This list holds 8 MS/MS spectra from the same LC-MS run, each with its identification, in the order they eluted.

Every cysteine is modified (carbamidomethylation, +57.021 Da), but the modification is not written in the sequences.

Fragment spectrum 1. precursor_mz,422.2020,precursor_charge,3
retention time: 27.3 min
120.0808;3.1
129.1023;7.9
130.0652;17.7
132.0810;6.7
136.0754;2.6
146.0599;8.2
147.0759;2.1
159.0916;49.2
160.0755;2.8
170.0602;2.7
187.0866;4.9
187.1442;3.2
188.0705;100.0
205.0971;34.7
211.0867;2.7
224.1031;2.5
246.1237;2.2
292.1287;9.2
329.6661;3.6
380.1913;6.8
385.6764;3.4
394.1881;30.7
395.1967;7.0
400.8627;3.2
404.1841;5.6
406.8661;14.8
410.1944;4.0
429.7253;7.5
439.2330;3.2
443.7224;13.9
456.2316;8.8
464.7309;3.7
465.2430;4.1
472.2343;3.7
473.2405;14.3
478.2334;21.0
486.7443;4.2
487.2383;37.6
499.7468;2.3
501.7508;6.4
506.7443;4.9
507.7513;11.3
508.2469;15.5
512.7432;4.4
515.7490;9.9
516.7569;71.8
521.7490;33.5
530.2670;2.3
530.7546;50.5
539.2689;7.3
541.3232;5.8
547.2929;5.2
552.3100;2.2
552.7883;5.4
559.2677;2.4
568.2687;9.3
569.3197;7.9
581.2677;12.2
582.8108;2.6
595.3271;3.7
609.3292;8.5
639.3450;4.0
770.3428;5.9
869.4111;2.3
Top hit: RSEREEVSSW (confident)
Molecular formula: C52H81N17O20; Intensity explained: 39%; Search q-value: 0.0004; Precursor neutral mass: 1263.584 Da
Peak labels: {"205.0971": "y1", "292.1287": "y2", "478.2334": "y4", "329.6661": "b5^2", "394.1881": "b6^2", "443.7224": "b7^2", "487.2383": "b8^2", "530.7546": "b9^2", "187.0866": "y1-H2O", "770.3428": "b6-NH3", "385.6764": "b6-NH3^2", "869.4111": "b7-NH3", "521.7490": "b9-H2O^2", "159.0916": "immonium W"}

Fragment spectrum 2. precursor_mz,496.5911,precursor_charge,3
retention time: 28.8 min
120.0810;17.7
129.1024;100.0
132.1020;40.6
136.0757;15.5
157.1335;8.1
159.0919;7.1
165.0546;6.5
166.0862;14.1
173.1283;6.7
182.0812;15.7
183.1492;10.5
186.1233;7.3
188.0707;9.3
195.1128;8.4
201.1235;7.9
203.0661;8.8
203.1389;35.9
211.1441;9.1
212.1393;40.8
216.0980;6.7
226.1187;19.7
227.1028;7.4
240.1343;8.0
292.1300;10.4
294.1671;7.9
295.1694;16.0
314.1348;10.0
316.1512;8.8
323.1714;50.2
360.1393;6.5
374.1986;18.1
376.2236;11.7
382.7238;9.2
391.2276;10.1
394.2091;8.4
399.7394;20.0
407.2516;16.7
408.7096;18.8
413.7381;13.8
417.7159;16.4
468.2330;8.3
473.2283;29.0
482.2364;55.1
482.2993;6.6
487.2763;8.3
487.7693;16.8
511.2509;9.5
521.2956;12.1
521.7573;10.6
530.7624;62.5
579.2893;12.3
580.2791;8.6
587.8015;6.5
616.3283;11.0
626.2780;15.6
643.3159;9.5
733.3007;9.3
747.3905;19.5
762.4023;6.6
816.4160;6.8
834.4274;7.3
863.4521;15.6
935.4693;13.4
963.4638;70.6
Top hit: RHIGGPESEPPQAL (confident)
Molecular formula: C64H102N20O21; Intensity explained: 52%; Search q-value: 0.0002; Precursor neutral mass: 1486.751 Da
Peak labels: {"132.1020": "y1", "203.1389": "y2", "294.1671": "b2", "407.2516": "b3", "521.2956": "b5", "747.3905": "b7", "374.1986": "b7^2", "834.4274": "b8", "417.7159": "b8^2", "963.4638": "b9", "482.2364": "b9^2", "530.7624": "b10^2", "579.2893": "b11^2", "643.3159": "b12^2", "816.4160": "b8-H2O", "408.7096": "b8-H2O^2", "473.2283": "b9-H2O^2", "521.7573": "b10-H2O^2", "935.4693": "a9", "195.1128": "PP internal", "226.1187": "PQ internal", "227.1028": "PE internal", "314.1348": "PES internal", "323.1714": "PPQ internal", "394.2091": "PPQA internal"}

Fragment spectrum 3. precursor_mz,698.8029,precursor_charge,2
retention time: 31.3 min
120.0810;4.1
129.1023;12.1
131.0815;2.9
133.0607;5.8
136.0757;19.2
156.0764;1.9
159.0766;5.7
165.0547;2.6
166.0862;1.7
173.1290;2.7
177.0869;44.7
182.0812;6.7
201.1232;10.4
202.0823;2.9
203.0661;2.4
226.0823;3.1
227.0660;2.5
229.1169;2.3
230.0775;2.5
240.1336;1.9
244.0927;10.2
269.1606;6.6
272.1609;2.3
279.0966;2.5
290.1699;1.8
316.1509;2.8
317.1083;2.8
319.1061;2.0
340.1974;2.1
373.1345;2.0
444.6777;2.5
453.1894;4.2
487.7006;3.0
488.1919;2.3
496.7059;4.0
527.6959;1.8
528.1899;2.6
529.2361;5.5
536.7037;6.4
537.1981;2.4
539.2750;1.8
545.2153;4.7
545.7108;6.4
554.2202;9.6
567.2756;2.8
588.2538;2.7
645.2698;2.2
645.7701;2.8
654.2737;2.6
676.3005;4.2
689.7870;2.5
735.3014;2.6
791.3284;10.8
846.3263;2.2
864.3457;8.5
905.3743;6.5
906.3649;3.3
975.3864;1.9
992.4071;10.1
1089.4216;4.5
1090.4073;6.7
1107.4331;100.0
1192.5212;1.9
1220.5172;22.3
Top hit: DQERFDNSDLSA (confident)
Molecular formula: C56H85N17O25; Intensity explained: 75%; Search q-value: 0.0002; Precursor neutral mass: 1395.591 Da
Peak labels: {"177.0869": "y2", "290.1699": "y3", "244.0927": "b2", "373.1345": "b3", "529.2361": "b4", "676.3005": "b5", "791.3284": "b6", "905.3743": "b7", "453.1894": "b7^2", "992.4071": "b8", "496.7059": "b8^2", "1107.4331": "b9", "554.2202": "b9^2", "1220.5172": "b10", "654.2737": "b11^2", "159.0766": "y2-H2O", "272.1609": "y3-H2O", "226.0823": "b2-H2O", "227.0660": "b2-NH3", "444.6777": "b7-NH3^2", "975.3864": "b8-NH3", "487.7006": "b8-H2O^2", "488.1919": "b8-NH3^2", "1089.4216": "b9-H2O", "1090.4073": "b9-NH3", "545.2153": "b9-H2O^2", "545.7108": "b9-NH3^2", "645.2698": "b11-H2O^2", "645.7701": "b11-NH3^2", "1192.5212": "a10", "173.1290": "LS-CO internal", "201.1232": "LS internal", "202.0823": "NS internal", "203.0661": "SD internal", "229.1169": "DL internal", "230.0775": "DN internal", "316.1509": "SDL internal", "317.1083": "DNS internal", "120.0810": "immonium F"}

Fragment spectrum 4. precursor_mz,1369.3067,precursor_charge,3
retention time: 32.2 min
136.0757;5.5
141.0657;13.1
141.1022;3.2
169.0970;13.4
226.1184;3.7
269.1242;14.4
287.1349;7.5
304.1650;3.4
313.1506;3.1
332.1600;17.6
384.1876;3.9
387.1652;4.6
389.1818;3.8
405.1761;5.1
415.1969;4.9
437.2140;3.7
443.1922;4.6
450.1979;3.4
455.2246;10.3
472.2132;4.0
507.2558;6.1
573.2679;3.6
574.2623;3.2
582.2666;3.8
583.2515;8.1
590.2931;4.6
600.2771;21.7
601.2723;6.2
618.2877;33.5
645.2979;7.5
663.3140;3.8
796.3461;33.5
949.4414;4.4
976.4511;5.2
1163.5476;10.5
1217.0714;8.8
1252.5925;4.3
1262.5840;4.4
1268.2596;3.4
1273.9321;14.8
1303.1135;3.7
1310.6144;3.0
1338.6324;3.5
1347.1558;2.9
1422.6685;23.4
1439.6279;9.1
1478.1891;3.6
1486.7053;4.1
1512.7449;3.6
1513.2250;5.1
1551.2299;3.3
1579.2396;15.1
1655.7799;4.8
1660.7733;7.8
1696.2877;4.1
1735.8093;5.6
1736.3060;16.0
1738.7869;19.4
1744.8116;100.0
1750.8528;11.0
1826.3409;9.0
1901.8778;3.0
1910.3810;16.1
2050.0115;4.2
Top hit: GTQPAYPAYGQQPAATAPTRPQDGNKPTETSQPQSSTGGY (fairly confident)
Molecular formula: C175H265N51O64; Intensity explained: 81%; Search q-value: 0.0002; Precursor neutral mass: 4104.898 Da
Peak labels: {"796.3461": "y8", "1439.6279": "y14", "1738.7869": "y17", "1217.0714": "y23^2", "1252.5925": "y24^2", "1303.1135": "y25^2", "1338.6324": "y26^2", "1422.6685": "y28^2", "1486.7053": "y29^2", "1579.2396": "y31^2", "1660.7733": "y32^2", "1696.2877": "y33^2", "1744.8116": "y34^2", "1826.3409": "y35^2", "1910.3810": "y37^2", "1273.9321": "y37^3", "287.1349": "b3", "384.1876": "b4", "455.2246": "b5", "618.2877": "b6", "949.4414": "b9", "1262.5840": "b12", "1655.7799": "b32^2", "1478.1891": "y29-NH3^2", "1735.8093": "y34-H2O^2", "1736.3060": "y34-NH3^2", "1901.8778": "y37-NH3^2", "141.0657": "b2-H2O", "269.1242": "b3-H2O", "437.2140": "b5-H2O", "600.2771": "b6-H2O", "590.2931": "a6", "141.1022": "PA-CO internal", "169.0970": "PA internal", "226.1184": "QP internal", "313.1506": "SQP internal", "332.1600": "PAY internal", "389.1818": "PAYG internal", "645.2979": "PAYGQQ internal", "663.3140": "PAYPAY internal", "136.0757": "immonium Y"}

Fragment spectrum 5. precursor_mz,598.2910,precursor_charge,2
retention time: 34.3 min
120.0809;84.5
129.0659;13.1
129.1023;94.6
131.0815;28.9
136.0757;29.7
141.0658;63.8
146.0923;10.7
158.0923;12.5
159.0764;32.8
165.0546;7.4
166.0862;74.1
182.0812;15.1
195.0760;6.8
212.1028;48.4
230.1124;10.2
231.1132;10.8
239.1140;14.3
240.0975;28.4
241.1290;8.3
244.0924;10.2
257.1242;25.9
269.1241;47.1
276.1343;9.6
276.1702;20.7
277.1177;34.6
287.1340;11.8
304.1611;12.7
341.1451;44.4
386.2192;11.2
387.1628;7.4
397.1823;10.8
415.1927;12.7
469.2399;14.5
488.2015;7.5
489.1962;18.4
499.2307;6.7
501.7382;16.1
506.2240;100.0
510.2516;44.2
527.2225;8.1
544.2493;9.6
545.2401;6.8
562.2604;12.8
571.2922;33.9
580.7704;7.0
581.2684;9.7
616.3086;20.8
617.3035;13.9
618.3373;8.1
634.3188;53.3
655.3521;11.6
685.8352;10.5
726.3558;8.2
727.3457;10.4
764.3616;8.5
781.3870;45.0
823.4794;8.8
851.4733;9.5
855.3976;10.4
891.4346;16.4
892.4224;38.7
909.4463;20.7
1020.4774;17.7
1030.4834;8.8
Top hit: GTQQFKPNEF (confident)
Molecular formula: C54H78N14O17; Intensity explained: 68%; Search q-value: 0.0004; Precursor neutral mass: 1194.567 Da
Peak labels: {"166.0862": "y1", "506.2240": "y4", "634.3188": "y5", "781.3870": "y6", "909.4463": "y7", "159.0764": "b2", "287.1340": "b3", "415.1927": "b4", "562.2604": "b5", "277.1177": "y2-H2O", "489.1962": "y4-NH3", "616.3086": "y5-H2O", "764.3616": "y6-NH3", "891.4346": "y7-H2O", "892.4224": "y7-NH3", "1020.4774": "y8-NH3", "510.2516": "y8-H2O^2", "141.0658": "b2-H2O", "269.1241": "b3-H2O", "397.1823": "b4-H2O", "544.2493": "b5-H2O", "545.2401": "b5-NH3", "131.0815": "a2", "212.1028": "PN internal", "230.1124": "TQ internal", "244.0924": "NE internal", "257.1242": "QQ internal", "276.1343": "QF internal", "276.1702": "FK internal", "341.1451": "PNE internal", "469.2399": "KPNE internal", "120.0809": "immonium F"}

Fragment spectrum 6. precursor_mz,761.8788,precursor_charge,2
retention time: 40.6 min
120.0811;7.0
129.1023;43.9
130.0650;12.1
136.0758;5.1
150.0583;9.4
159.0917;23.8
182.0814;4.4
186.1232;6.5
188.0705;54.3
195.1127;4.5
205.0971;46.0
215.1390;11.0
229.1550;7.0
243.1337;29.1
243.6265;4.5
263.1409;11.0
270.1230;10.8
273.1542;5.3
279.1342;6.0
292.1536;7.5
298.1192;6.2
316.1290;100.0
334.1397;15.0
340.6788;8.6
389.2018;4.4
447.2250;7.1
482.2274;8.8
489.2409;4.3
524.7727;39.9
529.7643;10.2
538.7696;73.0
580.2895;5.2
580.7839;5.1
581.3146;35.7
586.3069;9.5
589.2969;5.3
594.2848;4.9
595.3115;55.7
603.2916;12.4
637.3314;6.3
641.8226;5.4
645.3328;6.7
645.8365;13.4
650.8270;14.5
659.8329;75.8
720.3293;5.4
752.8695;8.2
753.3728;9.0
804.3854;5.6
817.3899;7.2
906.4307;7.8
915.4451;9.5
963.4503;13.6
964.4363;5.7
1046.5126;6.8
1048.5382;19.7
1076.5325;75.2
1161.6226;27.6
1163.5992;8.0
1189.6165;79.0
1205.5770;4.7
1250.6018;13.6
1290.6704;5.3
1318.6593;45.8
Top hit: SGKSERSSSGLLEW (confident)
Molecular formula: C64H103N19O24; Intensity explained: 67%; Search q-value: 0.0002; Precursor neutral mass: 1521.743 Da
Peak labels: {"205.0971": "y1", "334.1397": "y2", "447.2250": "y3", "1250.6018": "y11", "273.1542": "b3", "645.3328": "b6", "906.4307": "b9", "963.4503": "b10", "482.2274": "b10^2", "1076.5325": "b11", "538.7696": "b11^2", "1189.6165": "b12", "595.3115": "b12^2", "1318.6593": "b13", "659.8329": "b13^2", "316.1290": "y2-H2O", "529.7643": "b11-H2O^2", "586.3069": "b12-H2O^2", "650.8270": "b13-H2O^2", "1048.5382": "a11", "1161.6226": "a12", "1290.6704": "a13", "752.8695": "p-H2O^2", "186.1232": "GK internal", "215.1390": "LE-CO internal", "243.1337": "LE internal", "159.0917": "immonium W", "753.3728": "p-H2O^2 13C"}

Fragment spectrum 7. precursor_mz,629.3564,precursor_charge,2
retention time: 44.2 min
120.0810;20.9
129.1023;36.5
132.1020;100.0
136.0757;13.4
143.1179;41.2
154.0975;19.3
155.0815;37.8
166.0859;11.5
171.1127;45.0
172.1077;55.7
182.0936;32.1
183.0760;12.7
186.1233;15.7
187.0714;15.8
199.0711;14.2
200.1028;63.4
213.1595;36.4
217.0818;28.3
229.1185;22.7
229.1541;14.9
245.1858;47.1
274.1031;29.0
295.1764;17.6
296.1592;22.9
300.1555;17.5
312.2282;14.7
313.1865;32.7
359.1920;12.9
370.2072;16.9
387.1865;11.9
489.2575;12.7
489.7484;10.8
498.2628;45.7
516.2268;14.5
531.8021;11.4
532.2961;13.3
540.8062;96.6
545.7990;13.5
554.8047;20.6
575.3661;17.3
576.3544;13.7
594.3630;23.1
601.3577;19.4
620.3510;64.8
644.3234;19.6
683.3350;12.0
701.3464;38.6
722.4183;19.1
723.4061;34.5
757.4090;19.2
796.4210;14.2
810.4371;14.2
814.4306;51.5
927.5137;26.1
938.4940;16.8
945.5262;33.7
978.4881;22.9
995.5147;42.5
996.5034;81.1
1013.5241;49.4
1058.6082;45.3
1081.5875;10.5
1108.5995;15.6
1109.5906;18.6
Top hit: QALGKIESEGLL (fairly confident)
Molecular formula: C55H96N14O19; Intensity explained: 64%; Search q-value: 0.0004; Precursor neutral mass: 1256.698 Da
Peak labels: {"132.1020": "y1", "245.1858": "y2", "945.5262": "y9", "1058.6082": "y10", "200.1028": "b2", "313.1865": "b3", "370.2072": "b4", "1013.5241": "b10", "927.5137": "y9-H2O", "182.0936": "b2-H2O", "183.0760": "b2-NH3", "295.1764": "b3-H2O", "296.1592": "b3-NH3", "594.3630": "b6-NH3", "722.4183": "b7-H2O", "723.4061": "b7-NH3", "810.4371": "b8-NH3", "938.4940": "b9-H2O", "995.5147": "b10-H2O", "996.5034": "b10-NH3", "498.2628": "b10-H2O^2", "1108.5995": "b11-H2O", "1109.5906": "b11-NH3", "554.8047": "b11-H2O^2", "172.1077": "a2", "620.3510": "p-H2O^2", "143.1179": "LG-CO internal", "171.1127": "LG internal", "186.1233": "GK internal", "187.0714": "EG internal", "199.0711": "ES-H2O internal", "217.0818": "ES internal", "274.1031": "SEG internal", "300.1555": "EGL internal", "387.1865": "SEGL internal"}

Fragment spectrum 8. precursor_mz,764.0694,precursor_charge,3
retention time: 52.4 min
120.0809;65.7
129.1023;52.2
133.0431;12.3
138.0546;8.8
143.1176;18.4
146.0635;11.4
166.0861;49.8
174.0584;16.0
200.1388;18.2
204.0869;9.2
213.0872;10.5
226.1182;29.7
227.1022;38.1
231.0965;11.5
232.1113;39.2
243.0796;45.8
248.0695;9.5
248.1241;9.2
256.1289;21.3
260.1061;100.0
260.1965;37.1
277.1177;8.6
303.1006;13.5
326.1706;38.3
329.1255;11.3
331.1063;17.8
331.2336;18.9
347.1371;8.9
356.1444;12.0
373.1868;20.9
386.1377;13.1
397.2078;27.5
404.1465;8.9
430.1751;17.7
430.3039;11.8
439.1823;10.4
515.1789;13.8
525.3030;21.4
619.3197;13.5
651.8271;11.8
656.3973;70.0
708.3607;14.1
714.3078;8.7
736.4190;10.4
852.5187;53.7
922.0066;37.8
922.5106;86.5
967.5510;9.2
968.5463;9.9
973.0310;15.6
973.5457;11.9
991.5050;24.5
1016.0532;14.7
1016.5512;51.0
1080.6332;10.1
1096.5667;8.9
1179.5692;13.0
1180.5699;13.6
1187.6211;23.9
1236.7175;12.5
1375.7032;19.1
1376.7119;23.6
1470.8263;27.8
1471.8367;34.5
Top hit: VCSTPQFPHGVIDPVPEVAKL (confident)
Molecular formula: C104H164N26O30S; Intensity explained: 48%; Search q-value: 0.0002; Precursor neutral mass: 2289.186 Da
Peak labels: {"260.1965": "y2", "331.2336": "y3", "430.3039": "y4", "656.3973": "y6", "852.5187": "y8", "967.5510": "y9", "1080.6332": "y10", "1236.7175": "y12", "1470.8263": "y14", "922.0066": "y17^2", "1016.0532": "y19^2", "260.1061": "b2", "347.1371": "b3", "329.1255": "b3-H2O", "430.1751": "b4-H2O", "232.1113": "a2", "326.1706": "IDP internal", "373.1868": "PQF internal", "397.2078": "PEVA internal", "525.3030": "PEVAK internal", "619.3197": "PHGVID internal", "120.0809": "immonium F", "133.0431": "immonium C(cam)", "968.5463": "y9 13C", "1471.8367": "y14 13C"}

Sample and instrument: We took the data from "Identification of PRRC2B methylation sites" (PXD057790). The sample derives from Homo sapiens. Sample conditions: strain: HEK 293T; extract: chymotrypsin digest. Digestion of the proteins employed chymotrypsin. Which instrument and fragmentation? Q Exactive and HCD.